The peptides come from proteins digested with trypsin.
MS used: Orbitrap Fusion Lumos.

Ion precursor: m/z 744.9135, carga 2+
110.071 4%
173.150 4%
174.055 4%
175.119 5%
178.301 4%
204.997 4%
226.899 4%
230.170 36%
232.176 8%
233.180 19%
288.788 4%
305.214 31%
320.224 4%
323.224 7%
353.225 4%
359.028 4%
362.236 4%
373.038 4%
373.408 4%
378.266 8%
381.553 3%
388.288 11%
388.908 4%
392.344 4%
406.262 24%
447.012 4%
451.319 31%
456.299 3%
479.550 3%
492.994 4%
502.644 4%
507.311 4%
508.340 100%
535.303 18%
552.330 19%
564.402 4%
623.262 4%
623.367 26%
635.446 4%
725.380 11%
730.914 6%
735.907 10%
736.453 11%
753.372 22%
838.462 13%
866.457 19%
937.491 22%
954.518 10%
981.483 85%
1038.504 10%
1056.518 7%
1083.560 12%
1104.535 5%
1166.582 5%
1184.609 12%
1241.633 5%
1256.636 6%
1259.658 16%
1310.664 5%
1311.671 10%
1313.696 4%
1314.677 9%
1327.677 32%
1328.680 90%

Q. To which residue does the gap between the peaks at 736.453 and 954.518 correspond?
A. Spacing 218.065 -> tryptophan (W) with dioxidation, residue mass 218.069.

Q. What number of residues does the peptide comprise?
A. A total of 7 residues.

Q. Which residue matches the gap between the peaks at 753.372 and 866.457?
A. The gap amounts to 113.085; the matching residue is leucine or isoleucine (L/I) at residue mass 113.084.

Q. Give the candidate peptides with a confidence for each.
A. [+304.2071]-TEW[+31.9898]LDGK[+304.2071], 0.90

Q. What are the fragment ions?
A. 305.214 cleaved tag; 378.266 a1; 406.262 b1; 451.319 y1; 507.311 a2; 508.340 y2; 535.303 b2; 623.367 y3; 725.380 a3; 735.907 precursor-H2O^2; 736.453 y4; 753.372 b3; 838.462 a4; 866.457 b4; 937.491 y5-NH3; 954.518 y5; 981.483 b5; 1038.504 b6; 1083.560 y6

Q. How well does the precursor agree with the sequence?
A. theoretical_mz=744.9131; error=+0.5 ppm.

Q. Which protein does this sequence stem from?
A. Peptidyl-prolyl cis-trans isomerase A (Ppia, P17742), residues 119 to 125.

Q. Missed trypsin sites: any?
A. It has none.